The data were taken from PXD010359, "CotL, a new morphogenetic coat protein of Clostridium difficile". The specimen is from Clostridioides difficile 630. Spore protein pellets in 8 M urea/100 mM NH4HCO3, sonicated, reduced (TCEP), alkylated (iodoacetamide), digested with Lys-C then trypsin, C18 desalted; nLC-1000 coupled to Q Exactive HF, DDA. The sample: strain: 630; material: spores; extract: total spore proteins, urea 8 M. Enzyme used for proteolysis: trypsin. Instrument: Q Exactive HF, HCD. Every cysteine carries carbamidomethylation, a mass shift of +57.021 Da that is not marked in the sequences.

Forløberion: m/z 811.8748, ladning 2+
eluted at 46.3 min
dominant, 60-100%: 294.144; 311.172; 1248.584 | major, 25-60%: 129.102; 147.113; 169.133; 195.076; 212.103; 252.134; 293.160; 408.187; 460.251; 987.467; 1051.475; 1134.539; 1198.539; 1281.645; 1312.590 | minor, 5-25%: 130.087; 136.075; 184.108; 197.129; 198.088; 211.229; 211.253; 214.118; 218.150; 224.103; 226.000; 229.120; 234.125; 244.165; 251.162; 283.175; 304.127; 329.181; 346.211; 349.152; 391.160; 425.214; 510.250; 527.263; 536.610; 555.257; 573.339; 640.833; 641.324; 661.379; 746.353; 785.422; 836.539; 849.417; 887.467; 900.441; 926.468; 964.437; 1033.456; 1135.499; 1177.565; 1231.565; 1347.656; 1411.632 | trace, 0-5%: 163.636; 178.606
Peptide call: NPVNFSDEM[Oxidation]LNQAK, 99%
Calculated monoisotopic mass: 1621.7406 Da
Error: -3.4 ppm
Share of listed intensity explained: 73%
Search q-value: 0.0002
Neutral mass: 1621.735 Da
Order taken from the database: N1-P2, E8-M9
Annotated peaks: y1-H2O at 129.102 | y1-NH3 at 130.087 | y1 at 147.113 | internal PV-CO at 169.133 | a2 at 184.108 | b2-NH3 at 195.076 | internal PV at 197.129 | b2 at 212.103 | internal VN at 214.118 | y2 at 218.150 | a3 at 283.175 | b3-H2O at 293.160 | b3-NH3 at 294.144 | b3 at 311.172 | y3-NH3 at 329.181 | y3 at 346.211 | internal NFS at 349.152 | b4-NH3 at 408.187 | b4 at 425.214 | y4 at 460.251 | b5-NH3 at 555.257 | y5 at 573.339 | y13-NH3++ at 746.353 | y7 at 849.417 | y8-CH4SO at 900.441 | y8 at 964.437 | y9-H2O at 1033.456 | y9 at 1051.475 | y10-CH4SO at 1134.539 | y10 at 1198.539 | y11-CH4SO at 1248.584 | y11 at 1312.590 | y12-CH4SO at 1347.656